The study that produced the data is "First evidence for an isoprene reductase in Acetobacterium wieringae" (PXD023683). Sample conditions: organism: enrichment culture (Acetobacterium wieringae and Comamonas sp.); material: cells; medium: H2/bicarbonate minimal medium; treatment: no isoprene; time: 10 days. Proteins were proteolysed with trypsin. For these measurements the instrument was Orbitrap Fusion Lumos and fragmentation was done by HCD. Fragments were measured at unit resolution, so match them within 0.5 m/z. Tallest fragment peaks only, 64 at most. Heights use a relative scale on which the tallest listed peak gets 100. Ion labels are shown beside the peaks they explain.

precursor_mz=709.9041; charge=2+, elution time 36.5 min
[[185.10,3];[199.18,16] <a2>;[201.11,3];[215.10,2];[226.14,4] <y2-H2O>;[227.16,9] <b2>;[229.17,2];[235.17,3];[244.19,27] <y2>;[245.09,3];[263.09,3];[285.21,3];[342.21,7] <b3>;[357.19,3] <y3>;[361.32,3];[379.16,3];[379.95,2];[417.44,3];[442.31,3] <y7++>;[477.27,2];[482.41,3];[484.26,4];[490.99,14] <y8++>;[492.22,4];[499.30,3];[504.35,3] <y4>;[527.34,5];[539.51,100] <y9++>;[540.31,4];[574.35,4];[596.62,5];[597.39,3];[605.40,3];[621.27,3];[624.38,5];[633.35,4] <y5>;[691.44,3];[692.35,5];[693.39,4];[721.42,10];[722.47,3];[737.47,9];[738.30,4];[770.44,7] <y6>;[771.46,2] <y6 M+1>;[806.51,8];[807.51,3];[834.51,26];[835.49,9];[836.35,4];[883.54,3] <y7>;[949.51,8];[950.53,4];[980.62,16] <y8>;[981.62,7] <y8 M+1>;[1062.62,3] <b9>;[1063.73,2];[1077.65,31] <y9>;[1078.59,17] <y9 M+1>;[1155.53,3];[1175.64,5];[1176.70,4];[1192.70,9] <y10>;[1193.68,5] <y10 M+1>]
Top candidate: LLDPPLHEFLPK - 99%
Modified residues: none
Error: -2.3 ppm
Bond coverage: 9 of 11
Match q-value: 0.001
Observed mass: 1417.794 Da